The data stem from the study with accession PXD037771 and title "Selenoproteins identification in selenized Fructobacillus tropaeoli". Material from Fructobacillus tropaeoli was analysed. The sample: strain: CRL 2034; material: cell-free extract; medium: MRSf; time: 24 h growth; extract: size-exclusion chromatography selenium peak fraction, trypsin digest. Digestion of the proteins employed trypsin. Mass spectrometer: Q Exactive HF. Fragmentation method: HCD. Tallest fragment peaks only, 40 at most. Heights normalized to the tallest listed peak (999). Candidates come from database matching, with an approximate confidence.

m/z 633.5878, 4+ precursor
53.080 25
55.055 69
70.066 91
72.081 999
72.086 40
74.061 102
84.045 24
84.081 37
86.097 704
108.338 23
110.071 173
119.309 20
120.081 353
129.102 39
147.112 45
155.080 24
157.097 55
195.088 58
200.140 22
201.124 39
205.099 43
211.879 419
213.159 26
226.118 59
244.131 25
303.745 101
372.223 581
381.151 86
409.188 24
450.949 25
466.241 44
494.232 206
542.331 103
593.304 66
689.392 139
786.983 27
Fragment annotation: y1+ +K (147.112), y1++ (74.061), y4+ +PGA (372.223), y6+ +GI (542.331), y7+ +F (689.392), b2+ +HG (195.088), b4+ +AD (381.151), b5+ +I (494.232), b6+ +V (593.304), y1-H2O+ (129.102), y2-H2O+ (200.140), y2-NH3+ (201.124), a5+ (466.241), PG internal (155.080), GV internal (157.097), IV internal (213.159), PGA internal (226.118), immonium P (70.066), immonium V (72.081), immonium K-NH3 (84.081), immonium L/I (86.097), immonium H (110.071), immonium F (120.081)
Call: HGADIVTDSLVNHGVDLVFGIPGAK (good)
Modified residues: none
Mass error: +1.6 ppm
Matched intensity: 82%
Cleavages seen: 8 of 24
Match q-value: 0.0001